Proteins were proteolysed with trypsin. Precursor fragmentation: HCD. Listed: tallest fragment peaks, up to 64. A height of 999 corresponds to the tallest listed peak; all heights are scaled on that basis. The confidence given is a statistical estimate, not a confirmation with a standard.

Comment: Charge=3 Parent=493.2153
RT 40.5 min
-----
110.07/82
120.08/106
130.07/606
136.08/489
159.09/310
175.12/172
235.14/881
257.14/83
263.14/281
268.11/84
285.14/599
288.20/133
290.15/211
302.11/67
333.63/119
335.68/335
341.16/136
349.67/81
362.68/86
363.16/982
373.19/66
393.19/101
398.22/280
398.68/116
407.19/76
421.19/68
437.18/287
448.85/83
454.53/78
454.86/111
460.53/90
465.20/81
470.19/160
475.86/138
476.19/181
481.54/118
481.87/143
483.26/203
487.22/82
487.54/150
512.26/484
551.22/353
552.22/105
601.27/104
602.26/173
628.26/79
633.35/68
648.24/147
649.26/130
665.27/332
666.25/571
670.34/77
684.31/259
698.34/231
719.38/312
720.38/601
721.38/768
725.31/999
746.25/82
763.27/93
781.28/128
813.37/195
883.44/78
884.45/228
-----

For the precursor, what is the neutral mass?
Evaluating 3 × (m/z − 1.00728) gives 1476.624 Da.

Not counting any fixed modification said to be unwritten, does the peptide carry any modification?
Yes, the peptide is modified: oxidation on M9.

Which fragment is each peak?
- 285.14: b2
- 512.26: b4
- 551.22: y4
- 665.27: y5
- 159.09: W immonium
- 437.18: y3
- 398.22: b3
- 698.34: b5
- 290.15: y2
- 813.37: b6
- 175.12: y1
- 487.54: prec-17^3
- 648.24: y5-17
- 341.16: b5-17^2
- 398.68: b6-17^2
- 120.08: F immonium
- 601.27: y5-64
- 763.27: y6-17
- 257.14: a2
- 110.07: H immonium
- 349.67: b5^2
- 670.34: a5
- 407.19: b6^2
- 373.19: y3-64

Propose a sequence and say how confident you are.
FHINWDNNM(ox)DR - 0.99

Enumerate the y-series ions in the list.
y1, y2, y3, y4 and y5.

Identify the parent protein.
Histone chaperone ASF1B (ASF1B, Q9NVP2), residues 149 to 159.

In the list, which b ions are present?
b2, b3, b4, b5 and b6.